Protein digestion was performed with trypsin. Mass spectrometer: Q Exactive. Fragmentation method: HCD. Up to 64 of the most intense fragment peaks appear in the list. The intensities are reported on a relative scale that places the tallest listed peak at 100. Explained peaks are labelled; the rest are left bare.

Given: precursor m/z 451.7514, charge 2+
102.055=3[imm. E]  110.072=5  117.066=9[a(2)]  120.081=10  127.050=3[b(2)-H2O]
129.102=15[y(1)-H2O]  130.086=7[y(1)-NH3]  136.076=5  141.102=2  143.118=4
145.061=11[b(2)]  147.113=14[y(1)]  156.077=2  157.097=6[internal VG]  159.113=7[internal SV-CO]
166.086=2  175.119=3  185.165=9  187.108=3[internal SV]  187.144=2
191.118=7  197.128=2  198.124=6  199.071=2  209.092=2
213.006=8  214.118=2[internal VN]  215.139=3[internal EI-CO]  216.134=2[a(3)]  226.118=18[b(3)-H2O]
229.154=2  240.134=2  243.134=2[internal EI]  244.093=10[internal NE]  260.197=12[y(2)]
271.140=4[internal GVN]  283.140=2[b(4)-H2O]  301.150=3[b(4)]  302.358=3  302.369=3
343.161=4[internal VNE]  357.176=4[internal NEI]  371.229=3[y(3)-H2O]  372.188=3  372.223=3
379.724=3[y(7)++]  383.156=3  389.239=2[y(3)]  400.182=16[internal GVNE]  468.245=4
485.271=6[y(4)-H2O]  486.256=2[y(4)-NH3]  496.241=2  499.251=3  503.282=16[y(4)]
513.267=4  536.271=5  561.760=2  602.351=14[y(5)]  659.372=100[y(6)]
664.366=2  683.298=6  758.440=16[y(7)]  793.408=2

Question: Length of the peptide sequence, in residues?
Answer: The peptide has 9 residues.

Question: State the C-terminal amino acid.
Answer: Lysine, i.e. K.

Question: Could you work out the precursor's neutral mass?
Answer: 901.488 Da, which is the difference m/z − 1.00728 multiplied by 2.

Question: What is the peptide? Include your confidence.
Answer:
  GSVGVNEIK (confidence 99%)

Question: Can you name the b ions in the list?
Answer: b2 and b4.

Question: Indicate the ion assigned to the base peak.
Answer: m/z 659.372 is y(6): the last 6 residues (GVNEIK), charge 1+.

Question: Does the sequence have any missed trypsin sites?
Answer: No missed cleavages.

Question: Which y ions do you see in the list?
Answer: y1, y2, y3, y4, y5, y6 and y7.